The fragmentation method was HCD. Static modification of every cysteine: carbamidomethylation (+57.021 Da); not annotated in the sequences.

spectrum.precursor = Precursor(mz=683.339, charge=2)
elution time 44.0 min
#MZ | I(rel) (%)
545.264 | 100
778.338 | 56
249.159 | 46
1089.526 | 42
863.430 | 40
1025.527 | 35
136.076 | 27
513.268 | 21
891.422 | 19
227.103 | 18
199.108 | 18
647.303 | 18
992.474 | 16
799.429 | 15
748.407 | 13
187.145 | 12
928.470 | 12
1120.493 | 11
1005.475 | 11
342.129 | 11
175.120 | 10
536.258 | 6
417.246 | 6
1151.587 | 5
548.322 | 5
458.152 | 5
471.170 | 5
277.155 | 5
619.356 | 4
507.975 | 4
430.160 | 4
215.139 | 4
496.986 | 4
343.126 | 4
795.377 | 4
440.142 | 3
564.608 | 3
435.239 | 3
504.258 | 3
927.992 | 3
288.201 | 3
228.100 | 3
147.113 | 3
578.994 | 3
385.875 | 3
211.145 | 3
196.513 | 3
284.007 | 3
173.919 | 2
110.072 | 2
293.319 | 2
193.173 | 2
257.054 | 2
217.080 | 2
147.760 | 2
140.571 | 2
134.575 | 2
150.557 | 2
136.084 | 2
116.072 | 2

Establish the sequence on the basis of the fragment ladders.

Precursor record: m/z 683.339 | charge 2+ | neutral mass 1364.663 Da.

y-ion ladder, read starting at the C-terminus, from H2O plus a proton (19.018):
y1 175.120: +156.102 = R
y2 288.201: +113.081 = L/I
y3 435.239: +147.038 = M(+15.99)
y4 548.322: +113.083 = L/I
y5 619.356: +71.034 = A
y6 748.407: +129.051 = E
y7 863.430: +115.023 = D
y8 992.474: +129.044 = E
y9 1089.526: +97.052 = P
Last y -> MH+ (whole peptide): 276.14 = a gap (could be L/I + Y, in either order)

That gives [gap 276.14]PEDEALM[Oxidation]LR; these steps do not settle the rest. L is written for L/I.

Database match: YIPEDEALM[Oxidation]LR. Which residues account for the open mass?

276.14 Da is YI, whose residues add up to 276.147.
Its calculated mass is 1364.665 Da, and the precursor gives 1364.663.

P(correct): 0.99
Annotated peaks: Y immonium = 136.08, y1 = 175.12, int PE-CO = 199.11, int IP = 211.15, int PE = 227.10, a2 = 249.16, b2 = 277.16, y2 = 288.20, int PED = 342.13, y3 = 435.24, int PEDE = 471.17, y9-CH4SO²⁺ = 513.27, y9-H2O²⁺ = 536.26, y9²⁺ = 545.26, y4 = 548.32, y5 = 619.36, y6 = 748.41, y7-CH4SO = 799.43, y7 = 863.43, y8-CH4SO = 928.47, y8 = 992.47, y9-CH4SO = 1025.53, y9 = 1089.53